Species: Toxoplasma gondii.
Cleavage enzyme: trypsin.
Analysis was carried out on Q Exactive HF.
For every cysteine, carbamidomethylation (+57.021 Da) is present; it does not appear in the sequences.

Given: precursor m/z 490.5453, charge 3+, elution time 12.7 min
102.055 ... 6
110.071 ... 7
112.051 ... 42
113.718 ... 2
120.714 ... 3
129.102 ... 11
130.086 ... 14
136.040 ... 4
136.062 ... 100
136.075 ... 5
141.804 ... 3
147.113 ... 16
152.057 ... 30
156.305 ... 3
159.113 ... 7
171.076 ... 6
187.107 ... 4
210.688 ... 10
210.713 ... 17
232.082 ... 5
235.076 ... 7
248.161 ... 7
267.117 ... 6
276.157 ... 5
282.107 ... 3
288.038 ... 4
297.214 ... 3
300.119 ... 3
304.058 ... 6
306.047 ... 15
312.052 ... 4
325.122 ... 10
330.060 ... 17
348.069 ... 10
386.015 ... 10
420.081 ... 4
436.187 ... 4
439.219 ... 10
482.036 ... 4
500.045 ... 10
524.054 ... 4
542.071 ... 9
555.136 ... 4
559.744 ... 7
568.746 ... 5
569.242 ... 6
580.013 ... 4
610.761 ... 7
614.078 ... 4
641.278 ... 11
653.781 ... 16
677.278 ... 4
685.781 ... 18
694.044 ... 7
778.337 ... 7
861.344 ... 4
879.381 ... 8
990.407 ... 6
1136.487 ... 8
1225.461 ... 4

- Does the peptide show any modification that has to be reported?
  Yes, as follows: oxidation on M3.

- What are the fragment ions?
  147.113 [y_1 +K] | 276.157 [y_2 +E] | 439.219 [y_3 +Y] | 641.278 [y_5 +SD] | 778.337 [y_6 +H] | 879.381 [y_7 +T] | 1136.487 [y_9 +EQ] | 568.746 [y_9^2+] | 685.781 [y_11^2+ +SM[Oxidation]] | 187.107 [b_2 +VS] | 129.102 [y_1-18] | 130.086 [y_1-17] | 559.744 [y_9-18^2+] | 653.781 [y_11-64^2+] | 159.113 [a_2] | 102.055 [Imm-E] | 110.071 [Imm-H] | 136.075 [Imm-Y] | 569.242 [y_9^2+ isotope]

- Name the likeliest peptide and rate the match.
  VSM[Oxidation]EQTHSDYEK
Estimated confidence: 0.99

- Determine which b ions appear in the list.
  b2.

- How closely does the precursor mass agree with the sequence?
  Expected m/z 490.5453; deviation 0.0 ppm.

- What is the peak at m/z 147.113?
  m/z 147.113: y_1, the last residue (K), charge 1+.